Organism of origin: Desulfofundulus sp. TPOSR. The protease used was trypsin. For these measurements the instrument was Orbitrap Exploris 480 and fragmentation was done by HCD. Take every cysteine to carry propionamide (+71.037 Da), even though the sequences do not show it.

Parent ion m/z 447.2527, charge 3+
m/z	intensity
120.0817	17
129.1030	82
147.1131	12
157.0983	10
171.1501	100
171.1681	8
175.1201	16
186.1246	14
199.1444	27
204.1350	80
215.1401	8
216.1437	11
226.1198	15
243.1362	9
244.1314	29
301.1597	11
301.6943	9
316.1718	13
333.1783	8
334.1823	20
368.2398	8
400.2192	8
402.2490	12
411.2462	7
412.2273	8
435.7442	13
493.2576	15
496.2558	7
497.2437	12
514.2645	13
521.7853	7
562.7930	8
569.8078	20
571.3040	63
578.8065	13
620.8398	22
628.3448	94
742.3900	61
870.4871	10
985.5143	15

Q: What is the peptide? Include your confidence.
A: {"VVGVDKNPENLR": "99%"}

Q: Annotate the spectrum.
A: y1 (175.1201); y3 (402.2490); y5 (628.3448); y6 (742.3900); y7 (870.4871); y7++ (435.7442); y8 (985.5143); y8++ (493.2576); y10++ (571.3040); y11++ (620.8398); b2 (199.1444); y4-NH3 (514.2645); y10-NH3++ (562.7930); a2 (171.1501); internal VG-CO (129.1030); internal VG (157.0983); internal DK (244.1314); internal GVDK (400.2192)

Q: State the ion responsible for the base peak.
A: m/z 171.1501, ion a2, the first 2 residues (VV), charge 1+, minus CO.